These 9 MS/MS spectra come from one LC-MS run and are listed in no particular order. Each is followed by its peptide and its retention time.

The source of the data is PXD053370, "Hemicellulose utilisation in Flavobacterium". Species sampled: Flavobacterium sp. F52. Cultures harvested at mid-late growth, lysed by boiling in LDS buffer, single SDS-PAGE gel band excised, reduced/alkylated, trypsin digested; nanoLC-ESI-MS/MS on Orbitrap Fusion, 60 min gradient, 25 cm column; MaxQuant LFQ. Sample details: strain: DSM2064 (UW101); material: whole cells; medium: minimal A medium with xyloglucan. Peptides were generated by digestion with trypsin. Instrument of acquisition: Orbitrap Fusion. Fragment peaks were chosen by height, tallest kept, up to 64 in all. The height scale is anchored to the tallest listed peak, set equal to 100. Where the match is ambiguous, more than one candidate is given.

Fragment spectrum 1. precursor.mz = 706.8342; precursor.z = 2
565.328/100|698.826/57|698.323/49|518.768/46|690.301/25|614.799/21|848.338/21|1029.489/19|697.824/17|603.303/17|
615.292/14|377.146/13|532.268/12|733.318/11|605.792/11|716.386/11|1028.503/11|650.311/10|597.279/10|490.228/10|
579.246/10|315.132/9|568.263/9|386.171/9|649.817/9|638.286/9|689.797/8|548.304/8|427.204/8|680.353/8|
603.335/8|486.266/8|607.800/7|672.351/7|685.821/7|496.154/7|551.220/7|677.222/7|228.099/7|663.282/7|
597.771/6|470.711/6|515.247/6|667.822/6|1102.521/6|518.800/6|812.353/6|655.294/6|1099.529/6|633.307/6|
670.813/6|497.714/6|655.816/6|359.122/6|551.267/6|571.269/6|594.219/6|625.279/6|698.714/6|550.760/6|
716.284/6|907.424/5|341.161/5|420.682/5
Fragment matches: 565.328 = y(4); 680.353 = y(5) +D; 518.768 = y(8)²⁺ +INE; 649.817 = y(10)²⁺ +FD; 377.146 = b(3) +NFD; 490.228 = b(4) +I; 733.318 = b(6) +NE; 848.338 = b(7) +D; 548.304 = y(4)-NH3; 716.284 = b(6)-NH3; 697.824 = parent-H2O²⁺; 698.323 = parent-NH3²⁺; 698.826 = parent-NH3²⁺ isotope
Best hit: NFDINEDPHRR (99%)
RT: 15.4 min

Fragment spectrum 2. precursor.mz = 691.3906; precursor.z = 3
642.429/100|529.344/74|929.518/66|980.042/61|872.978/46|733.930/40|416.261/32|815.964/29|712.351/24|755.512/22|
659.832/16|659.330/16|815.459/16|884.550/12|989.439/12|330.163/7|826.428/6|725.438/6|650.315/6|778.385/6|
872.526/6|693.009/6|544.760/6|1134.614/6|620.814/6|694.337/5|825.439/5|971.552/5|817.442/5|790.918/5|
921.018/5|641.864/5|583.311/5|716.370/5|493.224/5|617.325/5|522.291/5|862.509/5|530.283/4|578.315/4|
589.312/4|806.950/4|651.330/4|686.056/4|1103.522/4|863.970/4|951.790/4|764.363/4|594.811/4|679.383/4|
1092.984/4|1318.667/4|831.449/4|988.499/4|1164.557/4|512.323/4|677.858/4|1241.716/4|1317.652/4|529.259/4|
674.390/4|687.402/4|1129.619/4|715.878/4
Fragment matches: 416.261 = y(3) +IQR; 529.344 = y(4) +I; 642.429 = y(5) +L; 755.512 = y(6) +I; 884.550 = y(7) +E; 1241.716 = y(10) +LDE; 733.930 = y(12)²⁺ +PK; 815.459 = y(13)²⁺ +Y; 872.978 = y(14)²⁺ +D; 929.518 = y(15)²⁺ +I; 980.042 = y(16)²⁺ +T; 831.449 = b(7); 530.283 = b(9)²⁺ +LD; 594.811 = b(10)²⁺ +E; 1317.652 = b(11) +E; 659.330 = b(11)²⁺; 715.878 = b(12)²⁺ +I; 512.323 = y(4)-NH3; 806.950 = y(13)-NH3²⁺; 863.970 = y(14)-H2O²⁺; 921.018 = y(15)-NH3²⁺; 650.315 = b(11)-H2O²⁺; 330.163 = int(TID); 493.224 = int(TIDY); 583.311 = int(PKLDE); 712.351 = int(PKLDEE); 659.832 = b(11)²⁺ isotope; 815.964 = y(13)²⁺ isotope; 1318.667 = b(11) isotope
Best hit: ITIDYPKLDEEILIIQR (99%)
RT: 41.6 min

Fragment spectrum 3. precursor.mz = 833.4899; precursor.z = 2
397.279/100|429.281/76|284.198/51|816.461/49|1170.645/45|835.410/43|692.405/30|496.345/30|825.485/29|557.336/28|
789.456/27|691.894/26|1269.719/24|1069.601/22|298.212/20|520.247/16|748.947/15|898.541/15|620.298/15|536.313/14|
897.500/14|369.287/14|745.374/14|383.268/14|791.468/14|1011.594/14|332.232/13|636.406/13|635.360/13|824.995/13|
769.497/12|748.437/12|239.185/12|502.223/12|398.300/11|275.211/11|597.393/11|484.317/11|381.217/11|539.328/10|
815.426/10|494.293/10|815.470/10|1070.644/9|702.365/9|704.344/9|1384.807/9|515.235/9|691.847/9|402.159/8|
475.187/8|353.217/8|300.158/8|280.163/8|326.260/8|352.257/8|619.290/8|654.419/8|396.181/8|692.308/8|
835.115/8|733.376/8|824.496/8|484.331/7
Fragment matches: 275.211 = y(2) +KK; 332.232 = y(3) +G; 429.281 = y(4) +P; 557.336 = y(5) +Q; 769.497 = y(7) +LV; 898.541 = y(8) +E; 1069.601 = y(10) +GN; 1170.645 = y(11) +T; 1269.719 = y(12) +V; 635.360 = y(12)²⁺; 691.894 = y(13)²⁺ +L; 748.437 = y(14)²⁺ +I; 284.198 = b(3) +VAI; 397.279 = b(4) +L; 496.345 = b(5) +V; 597.393 = b(6) +T; 654.419 = b(7) +G; 897.500 = b(9) +NE; 636.406 = b(7)-H2O; 369.287 = a(4); 824.496 = parent-H2O²⁺; 824.995 = parent-NH3²⁺; 298.212 = int(AIL); 402.159 = int(TGNE)
Best hit: VAILVTGNELVQPGKK (90%)
RT: 30.1 min

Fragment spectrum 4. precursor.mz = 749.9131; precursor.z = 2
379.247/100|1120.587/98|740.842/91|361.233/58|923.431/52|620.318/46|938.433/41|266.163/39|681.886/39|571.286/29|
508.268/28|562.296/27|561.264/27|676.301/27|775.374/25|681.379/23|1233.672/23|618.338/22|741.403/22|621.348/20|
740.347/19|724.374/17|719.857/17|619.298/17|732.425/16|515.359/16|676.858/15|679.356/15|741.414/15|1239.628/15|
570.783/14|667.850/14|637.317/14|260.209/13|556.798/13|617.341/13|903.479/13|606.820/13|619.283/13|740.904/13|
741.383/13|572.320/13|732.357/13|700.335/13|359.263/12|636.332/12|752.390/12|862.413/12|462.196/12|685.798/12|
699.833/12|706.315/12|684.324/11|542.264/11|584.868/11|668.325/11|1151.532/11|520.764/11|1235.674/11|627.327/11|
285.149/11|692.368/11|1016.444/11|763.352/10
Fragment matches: 359.263 = y(3) +VIK; 515.359 = y(5) +GV; 1120.587 = y(10); 1233.672 = y(11) +L; 617.341 = y(11)²⁺; 681.379 = y(12)²⁺ +K; 266.163 = b(2) +HK; 379.247 = b(3) +L; 570.783 = b(10)²⁺; 1239.628 = b(11) +V; 620.318 = b(11)²⁺; 676.858 = b(12)²⁺ +I; 361.233 = b(3)-H2O; 621.348 = b(5)-H2O; 667.850 = b(12)-H2O²⁺; 740.904 = parent-H2O²⁺; 741.403 = parent-NH3²⁺
Best hit: HKLPYETDGVVIK (99%)
RT: 21.9 min

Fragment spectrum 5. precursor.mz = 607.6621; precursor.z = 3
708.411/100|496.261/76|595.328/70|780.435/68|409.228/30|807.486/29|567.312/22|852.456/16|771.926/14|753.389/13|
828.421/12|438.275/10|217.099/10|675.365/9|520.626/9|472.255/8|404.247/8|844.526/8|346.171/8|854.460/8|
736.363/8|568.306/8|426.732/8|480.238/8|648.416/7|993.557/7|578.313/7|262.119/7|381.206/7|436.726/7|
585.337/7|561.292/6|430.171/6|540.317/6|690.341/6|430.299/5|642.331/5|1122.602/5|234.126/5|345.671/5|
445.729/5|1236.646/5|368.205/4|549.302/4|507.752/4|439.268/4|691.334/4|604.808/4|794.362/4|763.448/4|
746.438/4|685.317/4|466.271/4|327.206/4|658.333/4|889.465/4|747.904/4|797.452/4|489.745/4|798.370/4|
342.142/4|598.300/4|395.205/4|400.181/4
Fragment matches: 409.228 = y(3) +PHR; 496.261 = y(4) +S; 595.328 = y(5) +V; 708.411 = y(6) +L; 807.486 = y(7) +V; 404.247 = y(7)²⁺; 993.557 = y(8) +W; 1122.602 = y(9) +E; 1236.646 = y(10) +N; 675.365 = y(11)²⁺ +I; 780.435 = y(13)²⁺ +PL; 520.626 = y(13)³⁺; 262.119 = b(2) +FN; 472.255 = b(4) +PL; 585.337 = b(5) +I; 828.421 = b(7) +NE; 771.926 = y(13)-NH3²⁺; 342.142 = b(3)-NH3; 568.306 = b(5)-NH3; 234.126 = a(2); 430.171 = int(NEW); 567.312 = int(PLINE); 753.389 = int(PLINEW)
Best hit: FNPLINEWVLVSPHR (99%)
RT: 42.1 min

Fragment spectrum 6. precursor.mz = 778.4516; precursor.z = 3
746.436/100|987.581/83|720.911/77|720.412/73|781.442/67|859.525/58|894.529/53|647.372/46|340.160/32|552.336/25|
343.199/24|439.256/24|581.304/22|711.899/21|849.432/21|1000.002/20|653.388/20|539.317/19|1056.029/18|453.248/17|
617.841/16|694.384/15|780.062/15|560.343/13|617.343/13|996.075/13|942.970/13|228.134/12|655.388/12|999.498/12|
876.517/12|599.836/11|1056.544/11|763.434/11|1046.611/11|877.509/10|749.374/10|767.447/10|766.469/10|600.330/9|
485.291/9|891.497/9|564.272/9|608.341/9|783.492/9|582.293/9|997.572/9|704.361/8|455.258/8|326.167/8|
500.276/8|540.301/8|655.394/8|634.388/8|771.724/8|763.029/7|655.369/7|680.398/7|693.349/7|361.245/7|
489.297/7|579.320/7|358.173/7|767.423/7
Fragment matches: 361.245 = y(3) +TLK; 489.297 = y(4) +Q; 560.343 = y(5) +A; 647.372 = y(6) +S; 746.436 = y(7) +V; 859.525 = y(8) +I; 987.581 = y(9) +Q; 720.412 = y(13)²⁺; 996.075 = y(18)²⁺; 1046.611 = y(19)²⁺ +T; 343.199 = b(3) +LQT; 539.317 = b(5) +PV; 781.442 = b(7) +LE; 894.529 = b(8) +I; 485.291 = y(9)-H2O²⁺; 711.899 = y(13)-NH3²⁺; 326.167 = b(3)-NH3; 634.388 = b(6)-H2O; 763.434 = b(7)-H2O; 876.517 = b(8)-H2O; 877.509 = b(8)-NH3; 228.134 = int(NI); 340.160 = int(PQN); 439.256 = int(PVLE); 453.248 = int(IPQN); 552.336 = int(PVLEI); 581.304 = int(PQNIQ); 694.384 = int(PQNIQI); 720.911 = y(13)²⁺ isotope
Best hit: LQTPVLEIPQNIQIVSAQTLK (99%)
RT: 42.8 min

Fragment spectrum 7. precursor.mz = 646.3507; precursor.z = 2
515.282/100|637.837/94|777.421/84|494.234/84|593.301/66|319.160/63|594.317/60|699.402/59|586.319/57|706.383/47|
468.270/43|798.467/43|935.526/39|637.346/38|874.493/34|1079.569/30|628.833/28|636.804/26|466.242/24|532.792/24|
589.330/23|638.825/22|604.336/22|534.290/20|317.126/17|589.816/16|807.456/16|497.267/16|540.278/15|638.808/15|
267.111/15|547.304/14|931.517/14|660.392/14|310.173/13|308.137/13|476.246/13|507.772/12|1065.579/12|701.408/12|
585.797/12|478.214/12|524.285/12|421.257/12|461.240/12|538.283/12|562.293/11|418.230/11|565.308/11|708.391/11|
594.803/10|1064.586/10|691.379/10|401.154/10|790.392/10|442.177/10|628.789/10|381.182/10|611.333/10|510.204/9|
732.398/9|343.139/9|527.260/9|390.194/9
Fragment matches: 319.160 = y(3) +DGK; 418.230 = y(4) +V; 515.282 = y(5) +P; 586.319 = y(6) +A; 699.402 = y(7) +L; 798.467 = y(8) +V; 935.526 = y(9) +H; 468.270 = y(9)²⁺; 1064.586 = y(10) +E; 532.792 = y(10)²⁺; 589.330 = y(11)²⁺ +I; 494.234 = b(4); 593.301 = b(5) +V; 706.383 = b(6) +L; 777.421 = b(7) +A; 497.267 = y(5)-H2O; 524.285 = y(10)-NH3²⁺; 466.242 = a(4); 565.308 = a(5); 637.346 = parent-H2O²⁺; 637.837 = parent-NH3²⁺; 421.257 = int(HVLA)
Best hit: NIEHVLAPVDGK (99%)
RT: 22.1 min

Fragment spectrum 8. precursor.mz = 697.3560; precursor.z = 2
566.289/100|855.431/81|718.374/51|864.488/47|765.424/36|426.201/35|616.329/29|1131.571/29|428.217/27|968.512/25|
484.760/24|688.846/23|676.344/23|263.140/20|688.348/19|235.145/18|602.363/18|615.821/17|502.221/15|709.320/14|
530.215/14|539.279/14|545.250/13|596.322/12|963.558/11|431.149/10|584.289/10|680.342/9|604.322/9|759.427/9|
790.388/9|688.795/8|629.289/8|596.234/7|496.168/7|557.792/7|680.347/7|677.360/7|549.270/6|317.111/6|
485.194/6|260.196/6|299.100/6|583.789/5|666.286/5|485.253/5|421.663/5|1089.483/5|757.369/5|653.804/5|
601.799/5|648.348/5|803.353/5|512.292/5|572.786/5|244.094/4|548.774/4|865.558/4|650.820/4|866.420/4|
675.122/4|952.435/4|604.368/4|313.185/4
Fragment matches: 260.196 = y(2) +IK; 604.322 = y(6); 718.374 = y(7) +N; 855.431 = y(8) +H; 428.217 = y(8)²⁺; 968.512 = y(9) +I; 484.760 = y(9)²⁺; 1131.571 = y(10) +Y; 566.289 = y(10)²⁺; 615.821 = y(11)²⁺ +V; 263.140 = b(2) +YV; 426.201 = b(3) +Y; 539.279 = b(4) +I; 676.344 = b(5) +H; 790.388 = b(6) +N; 235.145 = a(2); 648.348 = a(5); 688.348 = parent-H2O²⁺; 688.846 = parent-NH3²⁺; 244.094 = int(ADG)
Best hit: YVYIHNADGTIK (99%)
RT: 19.2 min

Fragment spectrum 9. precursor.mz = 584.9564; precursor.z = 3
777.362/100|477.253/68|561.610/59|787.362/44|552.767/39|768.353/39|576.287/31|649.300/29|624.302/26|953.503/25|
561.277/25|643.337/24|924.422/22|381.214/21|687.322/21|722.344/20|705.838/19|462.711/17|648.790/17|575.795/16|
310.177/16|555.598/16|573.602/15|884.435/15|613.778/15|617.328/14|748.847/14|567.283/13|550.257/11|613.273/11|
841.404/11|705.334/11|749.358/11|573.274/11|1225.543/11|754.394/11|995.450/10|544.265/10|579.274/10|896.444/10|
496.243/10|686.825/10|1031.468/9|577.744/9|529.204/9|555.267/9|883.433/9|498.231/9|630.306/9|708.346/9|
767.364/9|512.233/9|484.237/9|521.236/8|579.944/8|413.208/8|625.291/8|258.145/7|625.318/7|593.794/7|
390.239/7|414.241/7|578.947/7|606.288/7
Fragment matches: 310.177 = y(2) +YK; 381.214 = y(3) +A; 496.243 = y(4) +D; 624.302 = y(5) +Q; 787.362 = y(6) +Y; 924.422 = y(7) +H; 462.711 = y(7)²⁺; 995.450 = y(8) +A; 498.231 = y(8)²⁺; 1225.543 = y(10) +TE; 613.273 = y(10)²⁺; 648.790 = y(11)²⁺ +A; 705.334 = y(12)²⁺ +I; 748.847 = y(13)²⁺ +S; 777.362 = y(14)²⁺ +G; 841.404 = y(15)²⁺ +K; 561.277 = y(15)³⁺; 686.825 = b(13)²⁺; 722.344 = b(14)²⁺ +A; 606.288 = y(5)-H2O; 768.353 = y(14)-H2O²⁺; 578.947 = parent-H2O³⁺; 579.274 = parent-NH3³⁺; 258.145 = int(GSI); 613.778 = y(10)²⁺ isotope
Best hit: AKGSIATEAHYQDAYK (99%)
RT: 15.0 min